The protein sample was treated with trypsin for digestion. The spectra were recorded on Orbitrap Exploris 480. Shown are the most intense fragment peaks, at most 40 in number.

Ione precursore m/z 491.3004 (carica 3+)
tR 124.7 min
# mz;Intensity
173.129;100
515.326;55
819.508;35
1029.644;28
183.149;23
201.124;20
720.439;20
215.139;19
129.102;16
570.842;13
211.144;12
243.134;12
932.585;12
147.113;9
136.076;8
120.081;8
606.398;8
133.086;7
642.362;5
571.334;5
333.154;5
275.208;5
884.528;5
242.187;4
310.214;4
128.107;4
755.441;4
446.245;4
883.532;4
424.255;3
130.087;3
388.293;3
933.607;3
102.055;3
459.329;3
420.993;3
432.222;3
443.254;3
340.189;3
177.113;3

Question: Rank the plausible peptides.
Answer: SIIEPIVNFALKK (confidence 0.99)

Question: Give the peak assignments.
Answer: 102.055 -> imm E, 120.081 -> imm F, 129.102 -> y1-H2O, 130.087 -> y1-NH3, 147.113 -> y1, 173.129 -> a2, 183.149 -> int(PI-CO), 201.124 -> b2, 211.144 -> int(PI), 215.139 -> int(IE-CO), 242.187 -> int(LK), 243.134 -> int(IE), 275.208 -> y2, 310.214 -> int(PIV), 333.154 -> int(NFA), 340.189 -> int(IEP), 388.293 -> y3, 424.255 -> int(PIVN), 432.222 -> int(VNFA), 443.254 -> b4, 459.329 -> y4, 515.326 -> y9++, 570.842 -> y10-H2O++, 571.334 -> y10-NH3++, 606.398 -> y5, 642.362 -> int(PIVNFA), 720.439 -> y6, 819.508 -> y7, 932.585 -> y8, 1029.644 -> y9

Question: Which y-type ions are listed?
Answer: y1, y2, y3, y4, y5, y6, y7, y8 and y9.

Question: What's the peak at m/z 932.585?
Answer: The signal at m/z 932.585 corresponds to y8, namely the last 8 residues (IVNFALKK), charge 1+.

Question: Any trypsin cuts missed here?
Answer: The chain stayed uncut after K12, which makes 1.